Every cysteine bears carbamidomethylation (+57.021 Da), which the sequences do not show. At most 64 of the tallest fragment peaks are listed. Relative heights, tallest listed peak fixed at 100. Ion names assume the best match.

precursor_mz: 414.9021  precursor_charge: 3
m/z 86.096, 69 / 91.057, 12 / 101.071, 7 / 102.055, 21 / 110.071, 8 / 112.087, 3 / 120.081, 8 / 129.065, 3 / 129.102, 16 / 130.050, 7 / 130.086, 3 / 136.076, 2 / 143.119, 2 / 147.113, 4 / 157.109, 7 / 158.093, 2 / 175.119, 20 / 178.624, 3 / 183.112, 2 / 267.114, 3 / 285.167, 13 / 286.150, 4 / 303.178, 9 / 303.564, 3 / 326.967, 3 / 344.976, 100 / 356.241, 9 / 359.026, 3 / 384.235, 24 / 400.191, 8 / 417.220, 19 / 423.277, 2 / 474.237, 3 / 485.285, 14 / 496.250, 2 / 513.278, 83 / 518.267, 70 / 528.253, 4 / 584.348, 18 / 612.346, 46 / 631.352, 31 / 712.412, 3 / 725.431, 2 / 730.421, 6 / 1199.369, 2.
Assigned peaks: immonium L/I (86.096) | immonium Q (101.071) | immonium E (102.055) | immonium R-NH3 (112.087) | y1-H2O (157.109) | y1-NH3 (158.093) | y1 (175.119) | b2 (285.167) | y2-NH3 (286.150) | y2 (303.178) | a3 (356.241) | b3 (384.235) | y3-NH3 (400.191) | y3 (417.220) | a4 (485.285) | b4-NH3 (496.250) | b4 (513.278) | y4 (518.267) | a5 (584.348) | b5 (612.346) | y5 (631.352) | y6-H2O (712.412) | b6 (725.431) | y6 (730.421)
Peptide candidates:
- RQVEVLTNQR (0.99)
Elemental formula: C51H91N19O17
Precursor mass error: +0.4 ppm
Bond coverage: 8 of 9
Protein: Desmin (DES, P17661)
Organism: Homo sapiens

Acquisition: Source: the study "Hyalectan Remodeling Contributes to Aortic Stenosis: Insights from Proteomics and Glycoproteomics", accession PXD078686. The specimen is from Homo sapiens. Digestion enzyme: trypsin. Instrument = Q Exactive HF; fragmentation = HCD.